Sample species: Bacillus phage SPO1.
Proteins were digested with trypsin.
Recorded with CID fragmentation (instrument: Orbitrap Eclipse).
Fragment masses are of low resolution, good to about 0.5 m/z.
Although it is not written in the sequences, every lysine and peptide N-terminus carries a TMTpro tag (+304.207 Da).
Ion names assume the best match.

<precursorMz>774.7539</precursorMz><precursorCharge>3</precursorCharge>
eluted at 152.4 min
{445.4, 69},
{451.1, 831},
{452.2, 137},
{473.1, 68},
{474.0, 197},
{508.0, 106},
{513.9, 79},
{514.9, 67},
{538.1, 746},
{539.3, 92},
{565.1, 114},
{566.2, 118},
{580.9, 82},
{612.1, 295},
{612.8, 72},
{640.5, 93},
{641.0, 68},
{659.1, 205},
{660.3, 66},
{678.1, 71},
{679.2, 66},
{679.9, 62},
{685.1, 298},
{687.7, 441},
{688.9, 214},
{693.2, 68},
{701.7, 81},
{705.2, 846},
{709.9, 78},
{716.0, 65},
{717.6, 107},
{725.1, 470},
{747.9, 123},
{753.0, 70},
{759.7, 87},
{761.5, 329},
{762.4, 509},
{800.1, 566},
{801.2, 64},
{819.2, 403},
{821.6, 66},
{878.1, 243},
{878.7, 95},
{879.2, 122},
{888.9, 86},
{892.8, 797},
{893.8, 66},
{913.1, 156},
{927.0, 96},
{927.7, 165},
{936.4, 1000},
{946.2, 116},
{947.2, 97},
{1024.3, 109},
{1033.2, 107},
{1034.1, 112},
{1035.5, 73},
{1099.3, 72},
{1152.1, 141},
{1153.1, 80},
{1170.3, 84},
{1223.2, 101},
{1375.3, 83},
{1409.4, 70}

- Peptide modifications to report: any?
  No, none to report.

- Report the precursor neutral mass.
  The calculation (m/z − 1.00728) × 3 returns 2321.240 Da.

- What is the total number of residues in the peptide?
  15 residues long.

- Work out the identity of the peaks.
  451.1: y1
452.2: y1 iso1
538.1: y2
539.3: y2 iso1
612.1: b8++
640.5: b9++ or y9-H2O++
659.1: b3
685.1: y3
705.2: b10++
761.5: b11++
800.1: y4
801.2: y4 iso1
819.2: b12++
888.9: y13++
892.8: b13++
913.1: y5
936.4: b14++
1024.3: b6
1099.3: y7
1170.3: y8
1223.2: b8
1409.4: b10

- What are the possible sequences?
  1) QLISDYQAGEIDFSK (confidence 99%)